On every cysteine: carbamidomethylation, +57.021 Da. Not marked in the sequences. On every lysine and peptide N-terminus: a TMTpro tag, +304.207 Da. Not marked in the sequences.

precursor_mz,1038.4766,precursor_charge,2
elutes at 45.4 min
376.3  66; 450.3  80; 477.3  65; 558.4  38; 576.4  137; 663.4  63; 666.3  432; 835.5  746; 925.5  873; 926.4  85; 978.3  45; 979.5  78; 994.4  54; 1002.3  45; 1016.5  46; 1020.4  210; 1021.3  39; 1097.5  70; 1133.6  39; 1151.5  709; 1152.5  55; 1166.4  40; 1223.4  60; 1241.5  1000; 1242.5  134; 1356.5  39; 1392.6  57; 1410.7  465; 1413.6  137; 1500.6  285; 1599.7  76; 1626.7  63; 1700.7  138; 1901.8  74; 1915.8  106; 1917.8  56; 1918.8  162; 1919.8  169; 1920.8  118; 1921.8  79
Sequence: ATVSGDGSGDGSDSEFQR 0.99
Modifications: only the fixed ones; Calculated mass: 2074.9364 Da; Mass error: +1.1 ppm; Explained intensity: 84%; Bond coverage: 11 of 17; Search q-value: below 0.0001; Measured neutral mass: 2074.939 Da
Ion assignments: 376.3 -> b1, 450.3 -> y3, 477.3 -> b2, 558.4 -> b3-H2O, 576.4 -> b3, 663.4 -> b4, 666.3 -> y5, 835.5 -> b6, 925.5 -> y8, 926.4 -> y8 isotope, 979.5 -> b8, 1097.5 -> y10, 1133.6 -> b10-H2O, 1151.5 -> b10, 1152.5 -> b10 isotope, 1166.4 -> y11-H2O, 1223.4 -> y12-H2O, 1241.5 -> y12, 1242.5 -> y12 isotope, 1356.5 -> y13, 1392.6 -> b13-H2O, 1410.7 -> b13, 1413.6 -> y14, 1500.6 -> y15, 1599.7 -> y16, 1626.7 -> b15, 1700.7 -> y17, 1901.8 -> b17

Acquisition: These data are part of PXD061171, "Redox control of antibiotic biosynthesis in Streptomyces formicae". Source species: Streptomyces formicae. Sample conditions: material: whole-cell biomass; medium: SFM agar; time: 5 days growth. Digestion of the proteins employed trypsin. Fragmentation was carried out by CID, with Orbitrap Eclipse as the instrument. MS2 resolution: low (0.5 m/z tolerance).